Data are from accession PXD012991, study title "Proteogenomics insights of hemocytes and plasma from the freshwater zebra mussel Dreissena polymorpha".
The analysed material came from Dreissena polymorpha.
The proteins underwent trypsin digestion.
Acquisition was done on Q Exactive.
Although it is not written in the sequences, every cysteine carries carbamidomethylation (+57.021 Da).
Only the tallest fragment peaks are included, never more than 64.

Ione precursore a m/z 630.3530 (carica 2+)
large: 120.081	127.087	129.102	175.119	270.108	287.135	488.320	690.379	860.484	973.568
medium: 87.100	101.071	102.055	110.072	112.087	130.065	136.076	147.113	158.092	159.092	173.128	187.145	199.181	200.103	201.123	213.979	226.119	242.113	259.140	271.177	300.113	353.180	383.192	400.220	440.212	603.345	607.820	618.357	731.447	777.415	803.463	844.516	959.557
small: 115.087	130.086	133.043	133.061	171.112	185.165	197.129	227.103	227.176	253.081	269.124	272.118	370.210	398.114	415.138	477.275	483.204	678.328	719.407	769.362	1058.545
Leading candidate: DK[Carbamyl]LGISDSLIR
Chance of being right: 75%
Other candidates: [Carbamyl]-DKLGISDSLIR [10%]
Same sequence; the site is what is uncertain.
From protein: cystathionine gamma-lyase (DPMN_174791, A0A9D4E7T7)
Protein positions: 359-369
Precursor neutral mass: 1258.691 Da
Annotated peaks for the leading candidate: R-NH3 immonium = 112.087, y1-NH3 = 158.092, internal-LG = 171.112, internal-IS-CO = 173.128, y1 = 175.119, internal-LI-CO = 199.181, internal-IS = 201.123, internal-LI = 227.176, a2 = 259.140, b2-H2O = 269.124, b2-NH3 = 270.108, y2-NH3 = 271.177, b2 = 287.135, b3-NH3 = 383.192, b3 = 400.220, b4-NH3 = 440.212, y4 = 488.320, y5 = 603.345, y6 = 690.379, y7 = 803.463, y8 = 860.484, y9 = 973.568